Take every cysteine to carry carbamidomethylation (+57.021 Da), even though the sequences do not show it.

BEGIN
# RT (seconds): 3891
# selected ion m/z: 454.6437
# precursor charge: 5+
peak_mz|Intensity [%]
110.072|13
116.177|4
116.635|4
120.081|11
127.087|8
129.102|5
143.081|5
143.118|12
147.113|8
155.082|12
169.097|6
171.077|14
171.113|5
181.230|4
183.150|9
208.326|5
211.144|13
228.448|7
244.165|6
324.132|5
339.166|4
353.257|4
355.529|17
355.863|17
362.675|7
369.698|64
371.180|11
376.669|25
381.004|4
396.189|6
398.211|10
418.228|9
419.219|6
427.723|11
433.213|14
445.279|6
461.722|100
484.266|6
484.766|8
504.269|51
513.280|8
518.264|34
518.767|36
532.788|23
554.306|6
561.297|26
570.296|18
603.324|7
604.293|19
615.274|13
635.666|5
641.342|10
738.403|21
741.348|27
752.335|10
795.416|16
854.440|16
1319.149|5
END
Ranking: {"RAEEEHLGILGPLIHADVGDK": "99%"}
Mods: none
Molecular formula: C99H161N29O32
Theoretical neutral mass: 2268.1862 Da
Precursor mass error: -1.8 ppm
Bonds covered: 13 of 20
Species: Rattus norvegicus
Neutral mass: 2268.182 Da
Residues the ladder does not order: R1-E5, A16-D17, V18-D20
Marked peaks: 147.113: y1; 418.228: y4; 604.293: y6; 741.348: y7; 371.180: y7 2+; 854.440: y8; 427.723: y8 2+; 484.266: y9 2+; 532.788: y10 2+; 355.529: y10 3+; 561.297: y11 2+; 615.274: b5; 752.335: b6; 376.669: b6 2+; 433.213: b7 2+; 461.722: b8 2+; 518.264: b9 2+; 603.324: b11 2+; 129.102: y1-H2O; 127.087: int(GP-CO); 143.118: int(LG-CO); 155.082: int(GP); 171.113: int(LG); 183.150: int(PL-CO); 211.144: int(PL); 324.132: int(HAD); 110.072: imm H; 355.863: y10 3+ 13C; 518.767: b9 2+ 13C

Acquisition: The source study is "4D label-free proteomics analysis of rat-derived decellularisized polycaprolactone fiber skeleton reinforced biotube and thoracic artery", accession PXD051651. The material is from Rattus norvegicus. Sample details: material: decellularized polycaprolactone fiber reinforced biotube. Proteins were subjected to digestion with trypsin. Fragment spectra were generated by HCD and measured on Orbitrap Fusion.